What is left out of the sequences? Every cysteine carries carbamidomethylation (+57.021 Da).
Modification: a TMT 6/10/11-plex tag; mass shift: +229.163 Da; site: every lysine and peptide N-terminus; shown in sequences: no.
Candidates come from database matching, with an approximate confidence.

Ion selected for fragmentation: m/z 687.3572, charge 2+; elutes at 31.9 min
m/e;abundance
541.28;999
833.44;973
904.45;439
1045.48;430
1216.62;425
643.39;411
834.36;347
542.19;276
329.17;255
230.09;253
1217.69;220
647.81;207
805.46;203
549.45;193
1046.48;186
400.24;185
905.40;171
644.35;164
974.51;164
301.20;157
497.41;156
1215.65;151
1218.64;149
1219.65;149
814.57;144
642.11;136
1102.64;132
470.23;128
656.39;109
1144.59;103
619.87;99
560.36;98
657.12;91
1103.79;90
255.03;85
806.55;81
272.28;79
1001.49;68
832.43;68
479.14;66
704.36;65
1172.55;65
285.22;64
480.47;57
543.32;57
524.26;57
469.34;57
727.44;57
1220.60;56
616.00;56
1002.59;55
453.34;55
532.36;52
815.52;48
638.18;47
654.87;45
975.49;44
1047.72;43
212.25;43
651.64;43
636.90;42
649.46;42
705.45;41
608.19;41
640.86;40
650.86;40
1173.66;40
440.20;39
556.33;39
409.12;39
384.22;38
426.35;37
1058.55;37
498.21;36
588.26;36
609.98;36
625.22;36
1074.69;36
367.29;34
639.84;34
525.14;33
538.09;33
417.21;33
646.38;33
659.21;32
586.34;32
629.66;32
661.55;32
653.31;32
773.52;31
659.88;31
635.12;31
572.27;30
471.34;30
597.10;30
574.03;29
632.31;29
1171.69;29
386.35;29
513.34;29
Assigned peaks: 272.28 = y2+ +PR, 470.23 = y4+ +PT, 541.28 = y5+ +A, 727.44 = y7+ +GE, 974.51 = y9+ +CS, 1045.48 = y10+ +A, 329.17 = b1+ +V, 400.24 = b2+ +A, 560.36 = b3+ +C, 704.36 = b5+ +SG, 833.44 = b6+ +E, 904.45 = b7+ +A, 1001.49 = b8+ +P, 1102.64 = b9+ +T, 453.34 = y4-NH3+, 524.26 = y5-NH3+, 653.31 = y6-NH3+, 301.20 = a1+, 532.36 = a3+, 805.46 = a6+, 471.34 = y4+ isotope, 542.19 = y5+ isotope, 834.36 = b6+ isotope, 905.40 = b7+ isotope, 975.49 = y9+ isotope, 1002.59 = b8+ isotope, 1046.48 = y10+ isotope, 1103.79 = b9+ isotope
First choice: VACSGEAPTPR, probability 0.99
PTMs: only the fixed ones
Molecular formula: C54[13C]4H97N16[15N]O19S
Precursor mass error: +1.9 ppm
Cleavages seen: 9 of 10
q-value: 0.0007
Organism: Pelagomonas calceolata
Precursor neutral mass: 1372.700 Da

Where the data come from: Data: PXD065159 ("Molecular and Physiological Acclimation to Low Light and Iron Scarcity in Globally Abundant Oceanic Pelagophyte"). The sample originates from Pelagomonas calceolata. Sample details: strain: CCMP1756; material: cells; medium: Aquil synthetic seawater; mixed conditions: iron replete, deplete and resupply at high and low light, day and night, plus pooled reference; fraction: 3. Protease: trypsin. Run on LTQ Orbitrap Velos, fragmented with CID. Expect fragment mass errors of up to 0.5 m/z.